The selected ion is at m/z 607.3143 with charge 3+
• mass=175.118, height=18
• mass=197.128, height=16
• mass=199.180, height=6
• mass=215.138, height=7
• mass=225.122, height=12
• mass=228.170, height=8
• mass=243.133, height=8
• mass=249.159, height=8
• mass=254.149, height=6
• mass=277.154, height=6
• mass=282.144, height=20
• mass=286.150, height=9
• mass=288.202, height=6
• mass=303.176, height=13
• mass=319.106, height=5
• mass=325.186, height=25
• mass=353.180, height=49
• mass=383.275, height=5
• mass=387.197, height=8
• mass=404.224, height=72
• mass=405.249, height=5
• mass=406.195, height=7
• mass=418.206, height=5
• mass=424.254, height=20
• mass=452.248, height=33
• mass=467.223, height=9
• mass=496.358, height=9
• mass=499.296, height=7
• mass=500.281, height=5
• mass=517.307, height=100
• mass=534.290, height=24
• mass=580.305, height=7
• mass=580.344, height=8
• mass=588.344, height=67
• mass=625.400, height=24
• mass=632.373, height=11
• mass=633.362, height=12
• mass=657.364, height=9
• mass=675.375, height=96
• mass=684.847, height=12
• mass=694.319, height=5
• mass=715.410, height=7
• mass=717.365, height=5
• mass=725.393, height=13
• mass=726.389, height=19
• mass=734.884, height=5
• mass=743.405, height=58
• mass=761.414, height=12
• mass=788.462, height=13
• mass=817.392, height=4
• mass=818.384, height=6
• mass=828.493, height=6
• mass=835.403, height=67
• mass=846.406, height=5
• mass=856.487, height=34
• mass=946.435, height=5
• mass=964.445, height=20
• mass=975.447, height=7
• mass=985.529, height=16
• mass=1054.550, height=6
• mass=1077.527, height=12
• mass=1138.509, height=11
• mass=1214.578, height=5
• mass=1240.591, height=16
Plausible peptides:
1. (pyro)-EIGAVKYLEC(cam)SALTQR (fair, 70%)
Peak annotations: 175.118: y1; 197.128: a2; 215.138: int LT; 225.122: b2; 228.170: int VK; 243.133: int LE; 249.159: int YL-28; 254.149: a3; 277.154: int YL; 282.144: b3; 286.150: y2-17; 303.176: y2; 319.106: int C(cam)SA; 325.186: a4; 353.180: b4; 387.197: y3-17; 404.224: y3; 405.249: int KYL; 406.195: int YLE; 418.206: y7^2+; 424.254: a5; 452.248: b5; 499.296: y4-18; 500.281: y4-17; 517.307: y4; 534.290: int KYLE; 580.344: b6; 588.344: y5; 657.364: y6-18; 675.375: y6; 684.847: y11^2+; 715.410: a7; 725.393: b7-18; 743.405: b7; 817.392: y7-18; 818.384: y7-17; 828.493: a8; 835.403: y7; 856.487: b8; 946.435: y8-18; 964.445: y8; 985.529: b9; 1077.527: y9; 1214.578: b11-18; 1240.591: y10

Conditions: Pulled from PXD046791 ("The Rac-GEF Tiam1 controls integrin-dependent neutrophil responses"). Organism(s): Mus musculus. The sample: material: neutrophils; treatment: fMLP; bait GST-Rac1-G15A; extract: GST-Rac1-G15A pull-down, high-pH reversed-phase fractions. The proteins had been digested by trypsin. Which instrument and fragmentation? Orbitrap Fusion Lumos and HCD.